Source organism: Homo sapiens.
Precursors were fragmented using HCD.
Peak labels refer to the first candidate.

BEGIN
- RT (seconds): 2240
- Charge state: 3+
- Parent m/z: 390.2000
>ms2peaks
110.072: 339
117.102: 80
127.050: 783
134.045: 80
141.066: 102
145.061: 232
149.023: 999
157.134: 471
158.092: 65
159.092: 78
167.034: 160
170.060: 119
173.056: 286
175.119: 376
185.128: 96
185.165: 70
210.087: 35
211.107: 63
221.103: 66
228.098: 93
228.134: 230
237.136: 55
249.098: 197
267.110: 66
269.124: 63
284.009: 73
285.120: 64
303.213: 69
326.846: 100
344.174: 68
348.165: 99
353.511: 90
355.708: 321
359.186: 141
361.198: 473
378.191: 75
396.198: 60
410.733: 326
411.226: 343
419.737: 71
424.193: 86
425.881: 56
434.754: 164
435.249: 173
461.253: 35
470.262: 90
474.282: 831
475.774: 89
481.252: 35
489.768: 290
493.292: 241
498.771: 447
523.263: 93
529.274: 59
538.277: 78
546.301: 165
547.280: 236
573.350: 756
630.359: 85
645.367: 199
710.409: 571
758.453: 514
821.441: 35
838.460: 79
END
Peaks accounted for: [(175.119, "y1 +R"), (361.198, "y2 +W"), (474.282, "y3 +L"), (573.350, "y4 +V"), (710.409, "y5 +H"), (355.708, "y5 2+"), (838.460, "y6 +Q"), (419.737, "y6 2+"), (470.262, "y7 2+ +T"), (498.771, "y8 2+ +G"), (173.056, "b2 +GD"), (158.092, "y1-NH3"), (344.174, "y2-NH3"), (821.441, "y6-NH3"), (411.226, "y6-NH3 2+"), (461.253, "y7-H2O 2+"), (489.768, "y8-H2O 2+"), (547.280, "y9-H2O 2+"), (145.061, "a2"), (237.136, "internal-HV"), (424.193, "internal-GTQH"), (110.072, "imm H"), (159.092, "imm W")]
Best candidate: GDGTQHVLWR
Reliability: 99%
Mods: none; Chemical formula: C51H77N17O15; Mass error: -0.3 ppm; Intensity explained: 47%; Species: Homo sapiens; Stretches of unproven order: G1-D2